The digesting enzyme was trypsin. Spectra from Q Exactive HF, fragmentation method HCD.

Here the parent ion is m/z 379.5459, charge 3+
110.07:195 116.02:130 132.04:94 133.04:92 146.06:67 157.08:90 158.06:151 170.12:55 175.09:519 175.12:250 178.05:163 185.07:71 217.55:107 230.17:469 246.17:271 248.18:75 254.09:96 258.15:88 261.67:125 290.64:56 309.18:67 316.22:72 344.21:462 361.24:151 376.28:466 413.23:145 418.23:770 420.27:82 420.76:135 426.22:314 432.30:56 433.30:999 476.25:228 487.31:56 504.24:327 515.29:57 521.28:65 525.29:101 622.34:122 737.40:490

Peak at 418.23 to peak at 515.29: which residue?
Measured gap 97.06 versus residue mass 97.05: a match to proline (P).

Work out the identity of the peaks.
175.12 -> y1+ +R, 426.22 -> y4+ +GGH, 525.29 -> y5+ +V, 622.34 -> y6+ +P, 418.23 -> b2+ +(tmt)-MG, 515.29 -> b3+ +P, 110.07 -> H immonium, 230.17 -> whole tag

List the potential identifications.
#1 (tmt)-MGPPVGGHR, 99%

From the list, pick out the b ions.
b2 and b3.

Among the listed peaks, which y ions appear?
y1, y4, y5 and y6.

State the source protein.
Heterogeneous nuclear ribonucleoprotein L (Hnrnpl, F1LQ48), residues 379 to 387.